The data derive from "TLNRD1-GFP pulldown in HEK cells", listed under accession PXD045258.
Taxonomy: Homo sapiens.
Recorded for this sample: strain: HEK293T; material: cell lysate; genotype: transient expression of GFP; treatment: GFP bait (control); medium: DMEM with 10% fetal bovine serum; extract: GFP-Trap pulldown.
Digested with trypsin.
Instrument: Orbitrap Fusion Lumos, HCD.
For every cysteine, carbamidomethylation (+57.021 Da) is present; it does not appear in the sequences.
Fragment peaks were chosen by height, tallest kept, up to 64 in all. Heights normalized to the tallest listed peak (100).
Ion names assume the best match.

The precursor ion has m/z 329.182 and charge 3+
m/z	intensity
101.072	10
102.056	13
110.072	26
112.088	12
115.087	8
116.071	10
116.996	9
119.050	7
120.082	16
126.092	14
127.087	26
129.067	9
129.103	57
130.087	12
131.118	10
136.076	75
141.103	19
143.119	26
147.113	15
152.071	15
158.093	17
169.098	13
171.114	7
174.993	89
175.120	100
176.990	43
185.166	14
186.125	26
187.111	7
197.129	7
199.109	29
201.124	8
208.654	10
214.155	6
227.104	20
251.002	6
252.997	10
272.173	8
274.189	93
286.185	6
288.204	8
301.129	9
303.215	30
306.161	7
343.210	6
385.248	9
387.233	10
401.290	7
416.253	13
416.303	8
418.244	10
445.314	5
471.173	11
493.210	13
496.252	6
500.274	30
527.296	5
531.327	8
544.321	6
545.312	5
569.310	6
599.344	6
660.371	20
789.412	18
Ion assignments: y1 = 175.12, y2 = 303.22, y3 = 416.30, y3²⁺ = 208.65, y4 = 531.33, y5 = 660.37, y6 = 789.41, b2 = 197.13, y1-NH3 = 158.09, y2-NH3 = 286.19, Imm-E = 102.06, Imm-R-NH3 = 112.09
Matches:
1) VPEEDLKR, 0.99
Mods: none
Formula: C42H72N12O15
Calculated monoisotopic mass: 984.5240 Da
Share of listed intensity explained: 21%
Bond coverage: 6 of 7
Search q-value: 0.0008
Protein: T-complex protein 1 subunit eta (CCT7, Q99832)
Residues whose order the peaks leave open: V1-P2